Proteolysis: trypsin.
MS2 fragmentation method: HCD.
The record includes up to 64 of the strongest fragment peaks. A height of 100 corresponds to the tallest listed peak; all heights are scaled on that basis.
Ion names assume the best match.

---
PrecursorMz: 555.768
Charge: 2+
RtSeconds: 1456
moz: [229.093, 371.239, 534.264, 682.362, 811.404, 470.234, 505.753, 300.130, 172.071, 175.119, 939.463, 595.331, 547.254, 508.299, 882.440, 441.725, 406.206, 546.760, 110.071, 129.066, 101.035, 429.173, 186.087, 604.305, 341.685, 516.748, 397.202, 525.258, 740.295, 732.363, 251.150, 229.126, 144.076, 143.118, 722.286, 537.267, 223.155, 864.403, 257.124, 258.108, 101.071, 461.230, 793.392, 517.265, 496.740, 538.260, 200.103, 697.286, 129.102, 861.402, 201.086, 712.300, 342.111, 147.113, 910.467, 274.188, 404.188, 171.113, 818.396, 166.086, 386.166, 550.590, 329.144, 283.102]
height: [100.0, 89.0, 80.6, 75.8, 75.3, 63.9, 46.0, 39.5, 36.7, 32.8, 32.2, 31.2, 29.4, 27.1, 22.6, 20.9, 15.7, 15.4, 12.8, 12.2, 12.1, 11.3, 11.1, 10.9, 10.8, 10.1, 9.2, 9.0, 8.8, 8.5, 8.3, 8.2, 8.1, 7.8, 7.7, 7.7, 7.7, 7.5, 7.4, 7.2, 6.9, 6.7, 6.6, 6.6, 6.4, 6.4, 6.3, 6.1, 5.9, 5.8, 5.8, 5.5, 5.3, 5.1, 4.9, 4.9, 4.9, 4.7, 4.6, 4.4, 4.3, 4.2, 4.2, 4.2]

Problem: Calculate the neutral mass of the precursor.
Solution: That works out to 1109.521 Da: (m/z − 1.00728) × 2.

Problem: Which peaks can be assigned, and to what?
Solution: b1+ at 101.035, int. AG-CO at 101.071, H immonium at 110.071, int. AG at 129.066, a2+ at 144.076, b2+ at 172.071, y1+ at 175.119, int. AGA at 200.103, int. AE at 201.086, b3+ at 229.093, int. GAE at 258.108, y2+ at 274.188, b4+ at 300.130, int. AGAE at 329.144, y6++ at 341.685, y3+ at 371.239, y7-H2O++ at 397.202, y7++ at 406.206, b5+ at 429.173, y8++ at 441.725, y9-H2O++ at 461.230, y9++ at 470.234, y10++ at 505.753, y4+ at 508.299, parent-H2O++ at 546.760, parent-NH3++ at 547.254, y5+ at 595.331, y6+ at 682.362, a8+ at 712.300, b8-H2O+ at 722.286, b8+ at 740.295, y7-H2O+ at 793.392, y7+ at 811.404, y8+ at 882.440, y9+ at 939.463

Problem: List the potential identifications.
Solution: (+43.01)-GAGAESSHPVR (confidence 99%)